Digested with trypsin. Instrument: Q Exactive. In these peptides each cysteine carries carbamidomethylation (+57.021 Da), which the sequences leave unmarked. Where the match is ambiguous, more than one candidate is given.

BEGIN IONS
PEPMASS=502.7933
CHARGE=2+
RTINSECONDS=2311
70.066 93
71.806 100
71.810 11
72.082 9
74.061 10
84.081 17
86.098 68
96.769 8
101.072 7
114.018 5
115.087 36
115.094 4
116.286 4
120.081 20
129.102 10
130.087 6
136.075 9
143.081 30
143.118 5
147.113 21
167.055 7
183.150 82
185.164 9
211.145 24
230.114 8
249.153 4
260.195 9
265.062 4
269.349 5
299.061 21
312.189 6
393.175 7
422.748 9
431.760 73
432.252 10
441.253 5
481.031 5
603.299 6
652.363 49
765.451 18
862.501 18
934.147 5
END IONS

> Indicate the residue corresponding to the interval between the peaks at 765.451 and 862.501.
The match is proline (P): gap 97.050, residue mass 97.053.

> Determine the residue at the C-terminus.
K (lysine).

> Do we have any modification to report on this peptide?
No.

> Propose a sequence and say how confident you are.
AAPITQYLK
Confidence: 99%

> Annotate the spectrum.
imm(P) 70.066
imm(T) 74.061
imm(K-NH3) 84.081
imm(L/I) 86.098
imm(Q) 101.072
a2 115.087
y1-H2O 129.102
y1-NH3 130.087
imm(Y) 136.075
b2 143.081
y1 147.113
internal PI-CO 183.150
internal PI 211.145
internal TQ 230.114
y2 260.195
internal PIT 312.189
internal TQY 393.175
y7-H2O²⁺ 422.748
y7²⁺ 431.760
y5 652.363
y6 765.451
y7 862.501

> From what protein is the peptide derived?
Afamin (Afm, P36953), residues 206 to 214.

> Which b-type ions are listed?
b2.

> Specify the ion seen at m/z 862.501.
Ion y7 is the peak at m/z 862.501: the last 7 residues (PITQYLK), charge 1+.